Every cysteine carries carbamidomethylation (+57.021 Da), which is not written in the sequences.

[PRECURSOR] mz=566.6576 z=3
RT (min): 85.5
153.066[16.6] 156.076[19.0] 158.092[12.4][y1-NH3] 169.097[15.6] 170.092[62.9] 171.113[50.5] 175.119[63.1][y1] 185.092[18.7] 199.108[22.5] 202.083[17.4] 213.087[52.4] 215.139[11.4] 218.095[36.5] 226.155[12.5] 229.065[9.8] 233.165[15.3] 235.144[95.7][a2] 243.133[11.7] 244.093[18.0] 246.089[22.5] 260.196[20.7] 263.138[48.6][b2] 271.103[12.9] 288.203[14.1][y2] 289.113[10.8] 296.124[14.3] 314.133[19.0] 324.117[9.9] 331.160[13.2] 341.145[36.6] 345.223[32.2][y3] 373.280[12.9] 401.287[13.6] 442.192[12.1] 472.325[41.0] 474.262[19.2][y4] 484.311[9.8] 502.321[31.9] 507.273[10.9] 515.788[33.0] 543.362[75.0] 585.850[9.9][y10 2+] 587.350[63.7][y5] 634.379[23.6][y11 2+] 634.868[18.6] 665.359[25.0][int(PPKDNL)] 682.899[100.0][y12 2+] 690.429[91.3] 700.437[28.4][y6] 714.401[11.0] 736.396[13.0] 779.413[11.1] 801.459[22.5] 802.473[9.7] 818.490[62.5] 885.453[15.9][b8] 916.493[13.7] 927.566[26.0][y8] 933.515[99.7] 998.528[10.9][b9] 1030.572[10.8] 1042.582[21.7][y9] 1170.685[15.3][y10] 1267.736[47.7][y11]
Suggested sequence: VYAPPKDNLILEGIR
Certainty: 0.99
Chemical formula: C78H128N20O22; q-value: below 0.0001; Observed mass: 1696.951 Da

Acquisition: The material is from Cupriavidus metallidurans CH34. The sample: medium: Tris-buffered mineral salt medium with sodium gluconate. Digestion was done with trypsin. The peptide ions were fragmented by HCD; the mass spectrometer was Orbitrap Exploris 480.